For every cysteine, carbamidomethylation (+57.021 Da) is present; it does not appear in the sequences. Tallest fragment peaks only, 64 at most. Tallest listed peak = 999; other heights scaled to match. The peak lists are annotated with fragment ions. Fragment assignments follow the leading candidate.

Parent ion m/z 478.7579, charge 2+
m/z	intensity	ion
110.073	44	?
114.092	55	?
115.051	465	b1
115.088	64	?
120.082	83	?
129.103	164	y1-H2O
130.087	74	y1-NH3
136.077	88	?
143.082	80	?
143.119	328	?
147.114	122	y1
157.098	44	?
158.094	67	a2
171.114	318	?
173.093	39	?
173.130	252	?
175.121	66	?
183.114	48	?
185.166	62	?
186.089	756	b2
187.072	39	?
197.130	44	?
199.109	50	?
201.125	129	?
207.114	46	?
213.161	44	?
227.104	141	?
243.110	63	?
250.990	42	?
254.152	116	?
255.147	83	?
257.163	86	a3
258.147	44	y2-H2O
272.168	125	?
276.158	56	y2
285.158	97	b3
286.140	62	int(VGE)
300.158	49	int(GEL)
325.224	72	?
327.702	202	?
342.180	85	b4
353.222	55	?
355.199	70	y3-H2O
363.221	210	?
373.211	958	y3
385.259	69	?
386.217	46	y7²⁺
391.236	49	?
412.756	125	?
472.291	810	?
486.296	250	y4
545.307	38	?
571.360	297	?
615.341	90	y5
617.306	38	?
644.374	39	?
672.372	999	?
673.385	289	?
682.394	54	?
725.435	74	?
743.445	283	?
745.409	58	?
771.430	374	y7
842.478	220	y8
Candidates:
1. (+43.01)-AAVGELPEK (confidence 99%)
Calculated mass: 955.4975 Da | Precursor mass error: +4.0 ppm | Explained intensity: 40% | Backbone bonds with an ion: 8 of 8

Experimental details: Organism of origin: Homo sapiens. The proteins underwent trypsin digestion. Precursors were fragmented using HCD.